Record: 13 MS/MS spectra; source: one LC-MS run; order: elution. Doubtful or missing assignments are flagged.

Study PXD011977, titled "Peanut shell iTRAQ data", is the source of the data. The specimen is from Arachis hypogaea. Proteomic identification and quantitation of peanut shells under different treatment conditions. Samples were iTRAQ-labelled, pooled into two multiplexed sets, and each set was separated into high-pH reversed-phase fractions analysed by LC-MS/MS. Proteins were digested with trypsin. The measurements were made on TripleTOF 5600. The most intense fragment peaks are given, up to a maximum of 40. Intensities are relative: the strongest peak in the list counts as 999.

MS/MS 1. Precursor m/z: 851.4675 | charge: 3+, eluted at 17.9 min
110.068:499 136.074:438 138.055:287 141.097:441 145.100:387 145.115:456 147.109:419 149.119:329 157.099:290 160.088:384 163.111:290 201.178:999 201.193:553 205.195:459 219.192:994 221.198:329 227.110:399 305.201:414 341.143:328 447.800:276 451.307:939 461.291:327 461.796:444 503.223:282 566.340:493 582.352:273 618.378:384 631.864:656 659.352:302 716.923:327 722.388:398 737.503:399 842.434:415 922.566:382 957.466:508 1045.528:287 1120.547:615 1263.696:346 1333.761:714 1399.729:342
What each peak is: 136.074 imm Y, 341.143 int. PEN, 451.307 y1, 461.796 b3²⁺, 566.340 y2, 631.864 b6²⁺, 716.923 b8²⁺, 737.503 b1, 842.434 y4, 957.466 y5, 1120.547 y6, 1333.761 b7
Potential peptides:
- [+304.2054]-K[+304.2054]GQPENAVYDFEDK[+304.2054] (0.99)
Elemental formula: C93[13C]21H178N27[15N]3O35; Error: +4.7 ppm

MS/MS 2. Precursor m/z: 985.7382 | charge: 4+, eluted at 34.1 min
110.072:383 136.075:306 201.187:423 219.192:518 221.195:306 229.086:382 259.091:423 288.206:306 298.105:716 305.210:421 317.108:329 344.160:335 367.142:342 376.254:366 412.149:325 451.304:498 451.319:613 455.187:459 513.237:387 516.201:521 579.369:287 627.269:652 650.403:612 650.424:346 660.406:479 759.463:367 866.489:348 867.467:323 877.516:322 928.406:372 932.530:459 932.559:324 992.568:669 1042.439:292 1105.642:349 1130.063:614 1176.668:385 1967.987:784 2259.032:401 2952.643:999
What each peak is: 229.086 b2, 298.105 b3-H2O, 305.210 tag ion, 317.108 int. DSN, 412.149 b4-H2O, 451.319 y1, 455.187 int. PDGNA, 579.369 y2, 627.269 int. PGETQN, 650.424 y3, 992.568 y6, 1105.642 y7, 1130.063 y19²⁺, 1176.668 y8
Potential peptides:
- [+42.0106]-ADSNPSSGSPGETQNPIPDGNAPSESDLALDNLAQK[+304.2054] (0.60)
- none of these (0.40)

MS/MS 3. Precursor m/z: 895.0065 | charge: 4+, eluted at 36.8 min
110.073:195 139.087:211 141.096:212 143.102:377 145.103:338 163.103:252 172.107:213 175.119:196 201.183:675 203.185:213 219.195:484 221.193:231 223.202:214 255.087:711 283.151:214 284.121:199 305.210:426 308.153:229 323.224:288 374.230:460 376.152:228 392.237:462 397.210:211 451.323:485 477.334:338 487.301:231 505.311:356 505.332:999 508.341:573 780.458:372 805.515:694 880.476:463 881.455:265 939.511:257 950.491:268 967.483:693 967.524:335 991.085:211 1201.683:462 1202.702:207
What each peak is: 376.152 int. PYD, 397.210 int. PEGL, 451.323 y1, 477.334 a2, 505.332 b2, 508.341 y2, 780.458 int. AFEK[+304.2054], 805.515 y5, 880.476 b5, 939.511 a6, 967.524 b6, 991.085 y13²⁺
Potential peptides:
- [+304.2054]-SLPYDSPGQTFVAFEK[+304.2054]PEGLPTVGK[+304.2054] (0.90)
Elemental formula: C144[13C]21H258N37[15N]3O47; Error: +9.1 ppm

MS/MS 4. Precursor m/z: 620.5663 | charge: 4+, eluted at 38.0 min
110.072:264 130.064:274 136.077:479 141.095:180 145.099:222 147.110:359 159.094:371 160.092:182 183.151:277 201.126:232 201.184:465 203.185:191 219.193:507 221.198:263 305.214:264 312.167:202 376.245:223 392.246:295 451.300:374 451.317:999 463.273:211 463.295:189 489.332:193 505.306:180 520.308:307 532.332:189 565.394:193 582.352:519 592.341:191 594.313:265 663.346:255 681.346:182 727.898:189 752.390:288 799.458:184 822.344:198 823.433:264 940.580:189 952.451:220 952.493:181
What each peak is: 392.246 b1, 451.317 y1, 463.273 b2, 582.352 y2, 594.313 b3, 663.346 b4-H2O, 681.346 b4, 752.390 b5, 823.433 b6, 952.451 b7
Potential peptides:
- [+304.2054]-SAMSAAEQSLSTAGSTLMK[+304.2054] (0.90)
Elemental formula: C89[13C]14H179N27[15N]2O36S2; Error: -22.5 ppm

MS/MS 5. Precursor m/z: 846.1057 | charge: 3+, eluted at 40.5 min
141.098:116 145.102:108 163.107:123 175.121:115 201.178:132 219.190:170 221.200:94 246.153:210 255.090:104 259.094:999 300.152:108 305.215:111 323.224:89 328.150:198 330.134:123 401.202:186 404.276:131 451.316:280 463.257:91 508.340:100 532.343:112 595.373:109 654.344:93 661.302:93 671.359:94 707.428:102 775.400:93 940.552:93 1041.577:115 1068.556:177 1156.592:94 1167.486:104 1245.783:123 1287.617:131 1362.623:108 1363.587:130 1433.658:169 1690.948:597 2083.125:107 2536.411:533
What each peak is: nothing assigned
Potential peptides: no peptide assigned

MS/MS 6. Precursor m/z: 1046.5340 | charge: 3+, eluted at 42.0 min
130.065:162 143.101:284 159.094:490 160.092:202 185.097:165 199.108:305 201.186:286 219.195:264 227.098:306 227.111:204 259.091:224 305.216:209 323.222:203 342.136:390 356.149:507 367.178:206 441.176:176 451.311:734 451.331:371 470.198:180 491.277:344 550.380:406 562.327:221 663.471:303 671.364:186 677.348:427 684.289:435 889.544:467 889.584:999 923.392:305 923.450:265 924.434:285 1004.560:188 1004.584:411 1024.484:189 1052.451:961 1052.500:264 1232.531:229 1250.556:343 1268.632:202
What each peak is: 159.094 imm W, 451.311 y1, 491.277 b1, 550.380 y2, 562.327 b2, 663.471 y3, 677.348 b3, 889.544 y5, 1004.584 y6, 1052.451 b6, 1232.531 b8-H2O, 1250.556 b8
Potential peptides:
- [+304.2054]-WADMDEPTWEPEENVDPELVK[+304.2054] (0.90)
Elemental formula: C126[13C]14H209N31[15N]2O46S; Error: +20.4 ppm

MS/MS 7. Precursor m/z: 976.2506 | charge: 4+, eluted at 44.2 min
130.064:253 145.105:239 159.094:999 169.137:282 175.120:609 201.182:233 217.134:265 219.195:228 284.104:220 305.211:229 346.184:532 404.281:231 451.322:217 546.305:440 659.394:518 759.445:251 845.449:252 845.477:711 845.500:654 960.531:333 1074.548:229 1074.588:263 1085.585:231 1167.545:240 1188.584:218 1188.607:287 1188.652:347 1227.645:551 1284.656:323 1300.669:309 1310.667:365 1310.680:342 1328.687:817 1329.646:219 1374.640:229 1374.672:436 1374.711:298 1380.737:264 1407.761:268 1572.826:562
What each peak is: 159.094 imm W, 175.120 y1, 346.184 y3, 546.305 y5, 659.394 y6, 845.477 y8, 1227.645 b8, 1310.680 b9-H2O, 1328.687 b9, 1329.646 y24-NH3²⁺, 1572.826 b11
Potential peptides:
- [+304.2054]-YRPSSAFNTPFWTTNSGNPVWNNNSVLTVGNR (0.90)
Elemental formula: C167[13C]7H257N50[15N]O52; Error: +12.7 ppm

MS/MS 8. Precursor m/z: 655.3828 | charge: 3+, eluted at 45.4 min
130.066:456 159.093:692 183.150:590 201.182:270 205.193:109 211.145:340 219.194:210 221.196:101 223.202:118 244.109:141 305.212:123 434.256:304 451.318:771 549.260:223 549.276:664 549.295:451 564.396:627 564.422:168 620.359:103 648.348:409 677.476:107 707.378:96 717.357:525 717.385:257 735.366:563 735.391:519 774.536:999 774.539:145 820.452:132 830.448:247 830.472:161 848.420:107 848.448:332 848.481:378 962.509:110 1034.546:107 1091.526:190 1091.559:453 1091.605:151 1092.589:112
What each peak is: 159.093 imm W, 183.150 int. PL-CO, 211.145 int. PL, 244.109 int. WG, 305.212 tag ion, 434.256 b1, 451.318 y1, 549.276 b2, 564.396 y2, 620.359 a3, 648.348 b3, 677.476 y3, 717.385 b4-H2O, 735.391 b4, 774.539 y4, 830.448 b5-H2O, 848.481 b5, 1034.546 b6, 1091.559 b7
Potential peptides:
- [+304.2054]-EDVSIWGVPLLK[+304.2054] (0.99)
Elemental formula: C78[13C]14H150N20[15N]2O24; Error: -17.2 ppm

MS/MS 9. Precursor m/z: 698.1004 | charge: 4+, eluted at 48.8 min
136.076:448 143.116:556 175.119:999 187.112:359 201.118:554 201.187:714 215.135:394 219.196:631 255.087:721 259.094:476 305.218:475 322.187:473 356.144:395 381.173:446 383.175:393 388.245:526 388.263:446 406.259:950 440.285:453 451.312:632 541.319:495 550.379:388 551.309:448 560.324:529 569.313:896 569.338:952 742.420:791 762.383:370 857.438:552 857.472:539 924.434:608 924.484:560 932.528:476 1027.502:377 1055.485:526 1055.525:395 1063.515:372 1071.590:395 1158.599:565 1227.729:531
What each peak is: 136.076 imm Y, 175.119 y1, 356.144 int. PEE, 406.259 b1, 541.319 a2, 551.309 b2-H2O, 560.324 y5, 569.313 b2, 742.420 y7-CH4SO, 857.438 y8-CH4SO, 924.484 y17-H2O²⁺, 1027.502 a6, 1055.485 b6, 1158.599 y11-CH4SO
Potential peptides:
- [+304.2054]-TYPEEMIQTGISTIDVM[+15.9949]NSIAR (0.60)
- none of these (0.40)

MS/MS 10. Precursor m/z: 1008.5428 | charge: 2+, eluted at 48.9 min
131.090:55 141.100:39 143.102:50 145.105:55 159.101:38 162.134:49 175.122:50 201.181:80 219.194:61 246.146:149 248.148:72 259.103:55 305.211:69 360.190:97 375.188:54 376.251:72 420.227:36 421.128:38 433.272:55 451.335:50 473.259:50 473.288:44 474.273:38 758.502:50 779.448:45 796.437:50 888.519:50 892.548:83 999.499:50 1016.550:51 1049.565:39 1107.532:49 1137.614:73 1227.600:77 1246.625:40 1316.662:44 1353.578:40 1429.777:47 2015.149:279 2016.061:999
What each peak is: 175.122 y1, 305.211 tag ion, 376.251 b1, 433.272 b2, 796.437 y6, 1107.532 b8, 1137.614 y9
Potential peptides:
- [+304.2054]-AGMAEDEVLHLIEER (0.90)
Elemental formula: C79[13C]7H142N23[15N]O29S; Error: +20.3 ppm

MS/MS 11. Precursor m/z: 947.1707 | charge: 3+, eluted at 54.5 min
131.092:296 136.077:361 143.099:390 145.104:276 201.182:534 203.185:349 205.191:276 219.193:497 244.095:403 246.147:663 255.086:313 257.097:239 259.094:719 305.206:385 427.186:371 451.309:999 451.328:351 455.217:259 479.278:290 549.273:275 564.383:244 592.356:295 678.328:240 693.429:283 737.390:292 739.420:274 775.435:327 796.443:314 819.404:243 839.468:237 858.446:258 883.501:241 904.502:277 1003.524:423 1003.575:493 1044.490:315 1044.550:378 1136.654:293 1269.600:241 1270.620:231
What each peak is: 136.077 imm Y, 451.309 y1, 479.278 b2, 592.356 b3, 739.420 b4, 796.443 b5, 858.446 y4
Potential peptides:
- [+304.2054]-SSIFGSSAEDGLLNIWDYEK[+304.2054] (0.90)
Elemental formula: C114[13C]14H195N29[15N]2O41; Error: +12.9 ppm

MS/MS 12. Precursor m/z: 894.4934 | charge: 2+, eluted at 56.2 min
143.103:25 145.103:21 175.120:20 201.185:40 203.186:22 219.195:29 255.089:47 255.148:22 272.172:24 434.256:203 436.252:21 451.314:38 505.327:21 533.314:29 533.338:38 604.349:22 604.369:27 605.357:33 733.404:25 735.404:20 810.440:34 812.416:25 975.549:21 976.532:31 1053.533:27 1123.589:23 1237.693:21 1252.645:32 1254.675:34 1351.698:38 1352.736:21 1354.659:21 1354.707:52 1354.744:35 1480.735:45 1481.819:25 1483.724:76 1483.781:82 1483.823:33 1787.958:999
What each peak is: 451.314 y1, 604.369 b2
Potential peptides:
- [+304.2054]-LWELMSSGEK[+304.2054] (0.25)
- [+304.2054]-EIGMFFPM[+15.9949]LILR as its M+1 isotope (0.15)
- none of these (0.60)
More than one sequence is compatible with the scan.

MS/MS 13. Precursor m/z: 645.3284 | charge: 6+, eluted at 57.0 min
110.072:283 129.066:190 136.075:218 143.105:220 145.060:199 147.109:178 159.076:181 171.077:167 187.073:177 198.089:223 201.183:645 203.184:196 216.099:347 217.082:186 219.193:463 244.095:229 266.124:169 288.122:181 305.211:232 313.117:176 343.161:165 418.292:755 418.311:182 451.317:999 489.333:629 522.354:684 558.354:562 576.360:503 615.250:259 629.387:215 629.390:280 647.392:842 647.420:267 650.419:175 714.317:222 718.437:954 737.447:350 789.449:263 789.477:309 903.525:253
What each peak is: 110.072 imm H, 129.066 int. AG, 136.075 imm Y, 145.060 int. SG, 159.076 int. AS, 187.073 int. DA, 198.089 int. NT-H2O, 216.099 int. NT, 217.082 int. TD, 266.124 int. GHA, 305.211 tag ion, 343.161 int. AAEA, 418.292 b1, 451.317 y1, 489.333 b2, 522.354 y2, 558.354 b3-H2O, 576.360 b3, 629.390 b4-H2O, 647.392 b4, 650.419 y4, 718.437 b5, 737.447 y5, 789.477 b6, 903.525 b7
Potential peptides:
- [+304.2054]-LASAAANTVTDAAEAVGHAGYEVGADASGVVSGAAK[+304.2054] (0.90)
Elemental formula: C151[13C]14H268N46[15N]2O58; Error: -16.5 ppm